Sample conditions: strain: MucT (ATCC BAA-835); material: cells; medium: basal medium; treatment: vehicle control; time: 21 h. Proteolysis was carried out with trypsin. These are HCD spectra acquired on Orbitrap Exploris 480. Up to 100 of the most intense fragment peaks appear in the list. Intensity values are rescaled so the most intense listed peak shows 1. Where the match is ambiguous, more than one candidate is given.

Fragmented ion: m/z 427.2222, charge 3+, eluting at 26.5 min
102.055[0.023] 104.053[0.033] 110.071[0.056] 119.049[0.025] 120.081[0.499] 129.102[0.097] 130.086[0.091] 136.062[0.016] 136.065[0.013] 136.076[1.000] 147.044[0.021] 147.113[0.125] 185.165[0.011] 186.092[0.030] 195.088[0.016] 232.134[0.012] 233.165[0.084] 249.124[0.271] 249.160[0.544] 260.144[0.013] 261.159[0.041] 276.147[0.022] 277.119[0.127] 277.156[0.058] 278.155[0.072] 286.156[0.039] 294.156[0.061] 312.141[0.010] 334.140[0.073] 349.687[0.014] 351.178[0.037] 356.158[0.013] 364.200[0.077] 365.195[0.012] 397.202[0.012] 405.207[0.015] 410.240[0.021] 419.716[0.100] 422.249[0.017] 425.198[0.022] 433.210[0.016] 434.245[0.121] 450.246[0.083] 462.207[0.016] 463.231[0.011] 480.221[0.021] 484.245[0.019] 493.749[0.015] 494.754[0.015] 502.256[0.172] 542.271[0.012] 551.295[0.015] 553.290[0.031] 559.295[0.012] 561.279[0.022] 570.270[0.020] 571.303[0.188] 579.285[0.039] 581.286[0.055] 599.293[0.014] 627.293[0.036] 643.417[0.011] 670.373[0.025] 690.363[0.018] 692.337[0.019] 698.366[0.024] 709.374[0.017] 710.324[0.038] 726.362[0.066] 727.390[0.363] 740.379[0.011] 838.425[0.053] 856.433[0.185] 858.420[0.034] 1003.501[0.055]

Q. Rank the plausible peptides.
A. YIFEGVHGVMK 0.99

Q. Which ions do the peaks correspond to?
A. 102.055 [immonium E], 104.053 [immonium M], 110.071 [immonium H], 120.081 [immonium F], 129.102 [y1-H2O], 130.086 [y1-NH3], 136.076 [immonium Y], 147.113 [y1], 195.088 [int HG], 233.165 [int IF-CO], 249.124 [int FE-CO], 249.160 [a2], 260.144 [y2-H2O], 261.159 [int IF], 277.119 [int FE], 277.156 [b2], 278.155 [y2], 286.156 [y5++], 294.156 [int GVH], 334.140 [int FEG], 351.178 [int GVHG], 364.200 [y7++], 419.716 [y8-H2O++], 425.198 [int HGVM], 433.210 [int FEGV], 434.245 [y4], 493.749 [y9-NH3++], 502.256 [y9++], 571.303 [y5], 670.373 [y6], 727.390 [y7], 838.425 [y8-H2O], 856.433 [y8], 1003.501 [y9]

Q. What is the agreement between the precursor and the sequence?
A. Theoretical m/z 427.2216; mass error +1.3 ppm.

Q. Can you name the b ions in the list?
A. b2.

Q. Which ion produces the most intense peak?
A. m/z 136.076 = immonium Y; the immonium ion of tyrosine.

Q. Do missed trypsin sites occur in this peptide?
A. No site was missed.